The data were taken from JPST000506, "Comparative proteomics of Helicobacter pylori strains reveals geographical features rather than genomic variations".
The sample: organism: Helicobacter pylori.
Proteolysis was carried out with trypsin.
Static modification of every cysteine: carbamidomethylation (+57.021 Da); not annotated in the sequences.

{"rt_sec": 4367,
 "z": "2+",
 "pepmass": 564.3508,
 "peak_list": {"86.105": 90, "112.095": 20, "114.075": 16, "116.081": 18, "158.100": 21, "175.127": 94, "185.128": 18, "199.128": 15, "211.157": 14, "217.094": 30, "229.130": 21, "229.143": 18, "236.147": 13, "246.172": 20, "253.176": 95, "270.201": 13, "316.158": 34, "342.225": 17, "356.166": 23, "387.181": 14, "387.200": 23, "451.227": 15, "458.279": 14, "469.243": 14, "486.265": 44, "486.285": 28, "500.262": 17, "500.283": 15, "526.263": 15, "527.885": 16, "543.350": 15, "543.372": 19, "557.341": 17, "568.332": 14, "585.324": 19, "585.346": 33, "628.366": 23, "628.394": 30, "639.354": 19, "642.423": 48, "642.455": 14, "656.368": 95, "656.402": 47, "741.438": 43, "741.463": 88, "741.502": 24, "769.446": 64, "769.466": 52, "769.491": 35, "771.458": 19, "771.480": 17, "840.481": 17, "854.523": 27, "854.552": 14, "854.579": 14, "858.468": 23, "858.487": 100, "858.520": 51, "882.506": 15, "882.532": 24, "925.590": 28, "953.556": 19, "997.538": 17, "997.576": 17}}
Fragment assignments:
ion	m/z
y5	543.37
y6 +V	642.42
y7 +E	771.48
y8 +S	858.52
b4	486.27
b5 +V	585.35
b6 +A	656.37
b7 +L	769.47
b8 +I	882.53
y2-NH3	229.13
y8-H2O	840.48
y9-NH3	997.58
b4-NH3	469.24
b6-NH3	639.35
a4	458.28
a8	854.55
What it could be:
1. LRSEVALIAR | confident
Mods: none | Formula: C49H90N16O14 | Precursor error: +4.3 ppm | Explained intensity: 26% | Bonds covered: 7 of 9 | Source protein: Aspartate--tRNA(Asp/Asn) ligase (aspS, A0A2T6SKF6) | Residues: 140-149 | Protein's organism: Helicobacter pylori | Neutral mass: 1126.687 Da | Residues whose order the peaks leave open: L1-R2, A9-R10